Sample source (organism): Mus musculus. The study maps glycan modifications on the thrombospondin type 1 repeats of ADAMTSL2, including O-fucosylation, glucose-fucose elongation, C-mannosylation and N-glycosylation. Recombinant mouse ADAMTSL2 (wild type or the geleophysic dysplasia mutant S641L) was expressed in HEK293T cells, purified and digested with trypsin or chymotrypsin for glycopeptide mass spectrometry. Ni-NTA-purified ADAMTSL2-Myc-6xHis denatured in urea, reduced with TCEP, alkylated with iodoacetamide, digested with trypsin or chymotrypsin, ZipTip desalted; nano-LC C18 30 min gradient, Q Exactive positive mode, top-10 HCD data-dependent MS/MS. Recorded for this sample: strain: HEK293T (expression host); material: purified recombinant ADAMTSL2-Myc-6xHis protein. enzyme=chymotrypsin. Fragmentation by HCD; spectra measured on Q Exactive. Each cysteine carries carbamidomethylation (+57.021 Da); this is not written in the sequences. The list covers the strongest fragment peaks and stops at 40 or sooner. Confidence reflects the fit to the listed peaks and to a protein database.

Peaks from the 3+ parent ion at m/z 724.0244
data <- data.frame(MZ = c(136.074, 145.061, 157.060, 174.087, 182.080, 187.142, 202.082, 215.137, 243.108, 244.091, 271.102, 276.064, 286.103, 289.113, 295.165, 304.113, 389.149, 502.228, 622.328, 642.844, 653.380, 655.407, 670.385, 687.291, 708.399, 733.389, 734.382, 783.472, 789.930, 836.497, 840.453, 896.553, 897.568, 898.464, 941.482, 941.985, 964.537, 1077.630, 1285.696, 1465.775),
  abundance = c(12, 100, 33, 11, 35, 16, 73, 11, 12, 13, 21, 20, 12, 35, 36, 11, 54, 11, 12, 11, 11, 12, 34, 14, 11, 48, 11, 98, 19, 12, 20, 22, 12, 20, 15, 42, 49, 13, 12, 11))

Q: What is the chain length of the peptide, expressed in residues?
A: Its length is 21 residues.

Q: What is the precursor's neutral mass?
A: 2169.051 Da, calculated as (m/z − 1.00728) × 3.

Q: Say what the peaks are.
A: 182.080 is y(1) +Y; 295.165 is y(2) +L; 708.399 is y(6); 964.537 is y(9) +GAK; 1077.630 is y(10) +L; 653.380 is y(12)²⁺ +DL; 1465.775 is y(13) +C; 733.389 is y(13)²⁺; 789.930 is y(14)²⁺ +I; 840.453 is y(15)²⁺ +T; 941.482 is y(17)²⁺ +SD; 145.061 is b(2) +SG; 202.082 is b(3) +G; 289.113 is b(4) +S; 271.102 is b(4)-H2O; 687.291 is b(8)-H2O; 174.087 is a(3); 187.142 is int(TI-CO); 215.137 is int(TI); 276.064 is int(CD); 286.103 is int(SDT-H2O); 304.113 is int(SDT); 389.149 is int(ICD); 136.074 is immonium Y

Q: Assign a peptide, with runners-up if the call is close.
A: SGGSSDTICDLLGAKGKDILY 99%

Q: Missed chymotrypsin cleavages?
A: The sequence shows 3: after L11, L12 and L20.

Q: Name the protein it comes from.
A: Cytosolic purine 5'-nucleotidase (Nt5c2, Q3V1L4), residues 328 to 348.

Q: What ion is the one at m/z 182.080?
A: m/z 182.080 is y(1): the last residue (Y), charge 1+.

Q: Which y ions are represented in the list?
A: y1, y2, y6, y9, y10, y12, y13, y14, y15 and y17.